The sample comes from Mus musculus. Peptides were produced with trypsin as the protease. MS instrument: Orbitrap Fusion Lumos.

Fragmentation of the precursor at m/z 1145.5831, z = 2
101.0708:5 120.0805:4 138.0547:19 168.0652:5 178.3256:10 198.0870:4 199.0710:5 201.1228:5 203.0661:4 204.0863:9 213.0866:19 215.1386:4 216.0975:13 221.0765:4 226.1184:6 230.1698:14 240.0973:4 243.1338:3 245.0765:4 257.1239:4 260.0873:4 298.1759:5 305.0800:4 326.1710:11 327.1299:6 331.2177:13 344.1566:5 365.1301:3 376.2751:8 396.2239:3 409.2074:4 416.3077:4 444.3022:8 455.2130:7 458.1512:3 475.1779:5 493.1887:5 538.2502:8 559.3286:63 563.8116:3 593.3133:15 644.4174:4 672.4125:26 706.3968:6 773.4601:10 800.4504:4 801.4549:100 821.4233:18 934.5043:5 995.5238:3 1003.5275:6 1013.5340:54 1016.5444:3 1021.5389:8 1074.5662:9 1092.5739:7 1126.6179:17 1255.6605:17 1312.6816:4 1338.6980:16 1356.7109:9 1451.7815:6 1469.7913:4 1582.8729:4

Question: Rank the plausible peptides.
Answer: (tmt)-TIDIEPDIETLLSQQSGN(deam)S 95%

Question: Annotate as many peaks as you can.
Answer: 101.0708 (immonium Q); 198.0870 (int SQ-H2O); 201.1228 (int LS); 203.0661 (y2-H2O); 213.0866 (int PD); 215.1386 (int TL); 216.0975 (int SQ); 221.0765 (y2); 230.1698 (whole tag); 243.1338 (int IE); 257.1239 (int QQ); 260.0873 (y3-H2O); 326.1710 (int PDI); 331.2177 (b1); 344.1566 (int SQQ); 365.1301 (y4); 416.3077 (a2); 444.3022 (b2); 455.2130 (int DIEP); 475.1779 (y5-H2O); 493.1887 (y5); 559.3286 (b3); 644.4174 (a4); 672.4125 (b4); 773.4601 (a5); 801.4549 (b5); 995.5238 (b7-H2O); 1013.5340 (b7); 1126.6179 (b8); 1255.6605 (b9); 1338.6980 (b10-H2O); 1356.7109 (b10); 1451.7815 (b11-H2O); 1469.7913 (b11); 1582.8729 (b12)

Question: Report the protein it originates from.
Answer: Glutathione peroxidase 1 (Gpx1, P11352), residues 183 to 201.